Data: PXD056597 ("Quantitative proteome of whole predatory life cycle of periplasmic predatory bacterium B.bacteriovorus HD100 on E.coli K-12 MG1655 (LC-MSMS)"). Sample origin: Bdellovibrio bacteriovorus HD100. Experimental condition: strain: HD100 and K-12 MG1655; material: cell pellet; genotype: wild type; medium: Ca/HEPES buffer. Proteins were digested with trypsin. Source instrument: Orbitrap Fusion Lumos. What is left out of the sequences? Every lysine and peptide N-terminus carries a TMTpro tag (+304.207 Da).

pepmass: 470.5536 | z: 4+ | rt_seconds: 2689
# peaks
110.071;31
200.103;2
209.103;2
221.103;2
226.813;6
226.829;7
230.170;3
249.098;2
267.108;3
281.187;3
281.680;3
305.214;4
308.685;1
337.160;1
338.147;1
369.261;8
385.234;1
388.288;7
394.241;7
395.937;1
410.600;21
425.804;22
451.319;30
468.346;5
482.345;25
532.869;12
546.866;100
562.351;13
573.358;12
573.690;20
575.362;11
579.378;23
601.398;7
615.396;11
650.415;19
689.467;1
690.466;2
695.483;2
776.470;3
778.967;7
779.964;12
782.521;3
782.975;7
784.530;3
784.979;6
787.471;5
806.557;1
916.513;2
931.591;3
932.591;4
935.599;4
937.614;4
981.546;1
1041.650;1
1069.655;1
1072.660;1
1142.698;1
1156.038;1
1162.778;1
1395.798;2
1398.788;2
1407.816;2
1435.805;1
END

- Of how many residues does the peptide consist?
  8 residues.

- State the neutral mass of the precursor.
  1878.185 Da, calculated as (m/z − 1.00728) × 4.

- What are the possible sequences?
  KLIEHAQK (near certain, 99%)

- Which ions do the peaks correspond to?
  451.319 y1, 579.378 y2, 650.415 y3, 787.471 y4, 394.241 y4^2, 916.513 y5, 369.261 b1^2, 425.804 b2^2, 482.345 b3^2, 546.866 b4^2, 615.396 b5^2, 410.600 b5^3, 562.351 y2-17, 281.680 y2-17^2, 200.103 internal AQ, 209.103 internal HA, 249.098 internal EH-18, 267.108 internal EH, 337.160 internal HAQ, 338.147 internal EHA, 110.071 imm. H, 305.214 tag ion

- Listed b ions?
  b1, b2, b3, b4 and b5.

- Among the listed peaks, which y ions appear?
  y1, y2, y3, y4 and y5.